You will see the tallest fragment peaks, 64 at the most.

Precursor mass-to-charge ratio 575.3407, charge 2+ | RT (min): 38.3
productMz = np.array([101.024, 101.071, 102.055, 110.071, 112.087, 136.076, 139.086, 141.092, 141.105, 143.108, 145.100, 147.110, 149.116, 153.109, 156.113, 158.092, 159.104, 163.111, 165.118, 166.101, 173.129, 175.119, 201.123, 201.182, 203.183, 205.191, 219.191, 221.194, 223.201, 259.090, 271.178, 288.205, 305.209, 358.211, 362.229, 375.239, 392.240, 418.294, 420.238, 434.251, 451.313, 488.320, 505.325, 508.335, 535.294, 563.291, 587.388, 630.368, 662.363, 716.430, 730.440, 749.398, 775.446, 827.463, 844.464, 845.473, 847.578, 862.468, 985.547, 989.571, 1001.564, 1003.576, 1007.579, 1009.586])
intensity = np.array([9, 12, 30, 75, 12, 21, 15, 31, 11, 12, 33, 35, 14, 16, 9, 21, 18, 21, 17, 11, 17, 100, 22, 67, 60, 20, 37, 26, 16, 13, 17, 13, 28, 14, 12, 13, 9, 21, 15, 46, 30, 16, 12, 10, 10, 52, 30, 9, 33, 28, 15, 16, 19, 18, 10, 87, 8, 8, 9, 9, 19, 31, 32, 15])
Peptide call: [iTRAQ8plex]-EEVLSLR [secure, 99%]
Molecular formula: C43[13C]7H88N13[15N]O16
Calculated monoisotopic mass: 1148.6708 Da
Precursor error: -3.4 ppm
Share of listed intensity explained: 31%
Backbone bonds with an ion: 6 of 6
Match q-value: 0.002
Protein: Conserved oligomeric Golgi complex subunit 2 (COG2, A0A452DTR1)
Residues: 97-103
Protein's organism: Capra hircus
Neutral mass: 1148.667 Da
Assigned peaks: 175.119 -> y(1) | 563.291 -> b(2) | 434.251 -> b(1) | 662.363 -> b(3) | 587.388 -> y(5) | 102.055 -> immonium E | 716.430 -> y(6) | 158.092 -> y(1)-NH3 | 775.446 -> b(4) | 271.178 -> y(2)-NH3 | 488.320 -> y(4) | 358.211 -> y(3)-NH3 | 288.205 -> y(2) | 375.239 -> y(3) | 112.087 -> immonium R-NH3 | 844.464 -> b(5)-H2O | 535.294 -> a(2) | 862.468 -> b(5)

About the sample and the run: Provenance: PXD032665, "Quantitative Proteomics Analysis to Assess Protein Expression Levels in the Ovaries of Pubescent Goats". The sample was prepared from Capra hircus. Recorded for this sample: strain: Anhui white goat; material: ovary; itraq mix: prepubertal and pubertal ovaries. Protein cleavage by trypsin. Spectra were acquired on Q Exactive HF.